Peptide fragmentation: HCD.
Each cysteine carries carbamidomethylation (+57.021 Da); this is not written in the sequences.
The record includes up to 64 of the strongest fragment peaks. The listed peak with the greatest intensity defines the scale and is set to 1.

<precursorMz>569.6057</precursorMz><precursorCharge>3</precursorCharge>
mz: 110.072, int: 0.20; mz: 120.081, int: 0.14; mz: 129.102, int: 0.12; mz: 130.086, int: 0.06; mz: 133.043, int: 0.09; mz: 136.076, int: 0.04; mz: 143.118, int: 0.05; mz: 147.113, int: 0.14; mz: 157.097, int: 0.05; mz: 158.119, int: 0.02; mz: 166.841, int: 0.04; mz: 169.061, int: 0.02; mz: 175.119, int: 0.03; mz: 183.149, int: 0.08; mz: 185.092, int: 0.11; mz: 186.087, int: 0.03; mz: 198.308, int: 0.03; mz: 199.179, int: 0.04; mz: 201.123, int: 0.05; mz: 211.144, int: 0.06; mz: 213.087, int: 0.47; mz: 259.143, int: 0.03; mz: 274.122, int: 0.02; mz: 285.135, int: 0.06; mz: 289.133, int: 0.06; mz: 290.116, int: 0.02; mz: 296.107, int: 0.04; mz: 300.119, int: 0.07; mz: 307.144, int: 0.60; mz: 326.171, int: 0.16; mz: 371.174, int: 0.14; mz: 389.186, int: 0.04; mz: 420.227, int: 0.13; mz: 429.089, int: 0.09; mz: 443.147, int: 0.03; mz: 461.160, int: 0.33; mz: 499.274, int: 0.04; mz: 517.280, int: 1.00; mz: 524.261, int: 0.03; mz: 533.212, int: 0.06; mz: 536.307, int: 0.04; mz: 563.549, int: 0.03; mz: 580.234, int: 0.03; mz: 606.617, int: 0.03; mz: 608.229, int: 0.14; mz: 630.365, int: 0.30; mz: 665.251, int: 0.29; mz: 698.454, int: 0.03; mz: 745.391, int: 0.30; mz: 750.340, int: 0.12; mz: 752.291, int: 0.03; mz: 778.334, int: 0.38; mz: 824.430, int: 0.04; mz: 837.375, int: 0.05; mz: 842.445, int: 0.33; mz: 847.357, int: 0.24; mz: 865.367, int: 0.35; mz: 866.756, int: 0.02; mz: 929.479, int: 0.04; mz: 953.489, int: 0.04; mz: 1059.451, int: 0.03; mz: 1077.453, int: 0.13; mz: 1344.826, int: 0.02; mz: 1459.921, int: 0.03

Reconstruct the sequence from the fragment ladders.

For the precursor at m/z 569.6057 in charge state 3+, the neutral mass is 1705.795 Da.

Series: y; read from: C-terminus; start: water plus a proton (19.018):
y1 147.113: +128.095 = K
y2 307.144: +160.031 = C(+57.02)
y3 420.227: +113.083 = L/I
y4 517.280: +97.053 = P
y5 630.365: +113.085 = L/I
y6 745.391: +115.026 = D
y7 842.445: +97.054 = P
y8 929.479: +87.034 = S
Last y -> MH+ (whole peptide): 777.32 = residues left unassigned

The b series goes from the N-terminus, and its starting value is a proton (1.007):
b ion 461.160: +460.153 = residues left unassigned
b ion 608.229: +147.069 = F
b ion 665.251: +57.022 = G
b ion 778.334: +113.083 = L/I
b ion 865.367: +87.033 = S
b ion 1077.453: +212.086 = a gap (could be D + P, in either order)

From these steps alone: [gap 460.153]FGLSPDLPLCK. L = Leu or Ile.

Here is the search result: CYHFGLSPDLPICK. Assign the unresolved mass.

Gap 460.153 -> C[Carbamidomethyl]YH (460.153)
Peptide mass: 1705.796 Da (calculated).

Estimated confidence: 99%
Assignments:
* 110.072 = H immonium
* 120.081 = F immonium
* 129.102 = y1-H2O
* 130.086 = y1-NH3
* 133.043 = a1
* 136.076 = Y immonium
* 147.113 = y1
* 157.097 = internal-SP-CO
* 183.149 = internal-LP-CO
* 185.092 = internal-SP
* 201.123 = internal-LS
* 211.144 = internal-LP
* 213.087 = internal-PD
* 259.143 = y4^2+
* 274.122 = internal-IC
* 285.135 = internal-HF
* 289.133 = y2-H2O
* 290.116 = y2-NH3
* 296.107 = a2
* 300.119 = internal-SPD
* 307.144 = y2
* 326.171 = internal-PDL
* 371.174 = internal-PIC
* 420.227 = y3
* 443.147 = b3-H2O
* 461.160 = b3
* 499.274 = y4-H2O
* 517.280 = y4
* 536.307 = internal-PDLPI
* 580.234 = a4
* 608.229 = b4
* 630.365 = y5
* 665.251 = b5
* 745.391 = y6
* 750.340 = a6
* 778.334 = b6
* 824.430 = y7-H2O
* 837.375 = a7
* 842.445 = y7
* 847.357 = b7-H2O
* 865.367 = b7
* 929.479 = y8
* 1077.453 = b9